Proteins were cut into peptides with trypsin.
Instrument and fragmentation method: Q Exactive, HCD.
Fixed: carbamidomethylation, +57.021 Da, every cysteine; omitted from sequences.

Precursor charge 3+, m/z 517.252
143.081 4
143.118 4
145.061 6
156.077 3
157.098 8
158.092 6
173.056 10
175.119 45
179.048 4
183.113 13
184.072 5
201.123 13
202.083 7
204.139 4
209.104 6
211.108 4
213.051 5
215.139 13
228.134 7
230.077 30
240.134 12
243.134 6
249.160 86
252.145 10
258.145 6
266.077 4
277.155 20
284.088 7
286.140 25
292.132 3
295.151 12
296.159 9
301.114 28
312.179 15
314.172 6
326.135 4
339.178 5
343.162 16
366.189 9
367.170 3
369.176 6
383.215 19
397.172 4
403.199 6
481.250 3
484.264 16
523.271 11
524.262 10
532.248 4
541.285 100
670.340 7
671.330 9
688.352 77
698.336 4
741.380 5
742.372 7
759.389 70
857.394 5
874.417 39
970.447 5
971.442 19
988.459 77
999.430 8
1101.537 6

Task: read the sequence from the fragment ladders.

The precursor at m/z 517.252 with charge 3+ has a neutral mass of 1548.734 Da.

Here is the y series, read from the C-terminus and starting from water plus a proton (19.018):
y1 175.119: +156.101 = R
y2 312.179: +137.060 = H
y3 383.215: +71.036 = A
y4 484.264: +101.049 = T
y5 541.285: +57.021 = G
y6 688.352: +147.067 = F
y7 759.389: +71.037 = A
y8 874.417: +115.028 = D
y9 988.459: +114.042 = N
y10 1101.537: +113.078 = L/I
Remainder from the last y ion to MH+: 448.20 = an open gap

Start at 1.007 (a proton) and follow the b series from the N-terminus:
b2 173.056: +172.049 = a gap (could be D + G, in either order)
b3 286.140: +113.084 = L/I

Joining the ladders at b 286.140 and y 1101.537: 163.07 = Y

Reading, N- to C-terminus: [gap 172.049]LYLNDAFGTAHR (unresolved stretches are given as masses). L stands for leucine or isoleucine, which have the same mass.

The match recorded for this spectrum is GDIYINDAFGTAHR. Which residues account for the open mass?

172.049 Da is GD, whose residues add up to 172.048.
The peptide's calculated mass is 1548.732 Da.

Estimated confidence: 99%
Annotation:
  175.119 y1
  312.179 y2
  383.215 y3
  484.264 y4
  541.285 y5
  688.352 y6
  759.389 y7
  874.417 y8
  988.459 y9
  1101.537 y10
  173.056 b2
  286.140 b3
  158.092 y1-NH3
  295.151 y2-NH3
  366.189 y3-NH3
  523.271 y5-H2O
  524.262 y5-NH3
  670.340 y6-H2O
  671.330 y6-NH3
  741.380 y7-H2O
  857.394 y8-NH3
  970.447 y9-H2O
  971.442 y9-NH3
  145.061 a2
  258.145 a3
  202.083 int ND-CO
  209.104 int AH
  228.134 int IN
  230.077 int ND
  249.160 int IY-CO
  277.155 int IY
  301.114 int NDA
  343.162 int IND
  367.170 int GTAH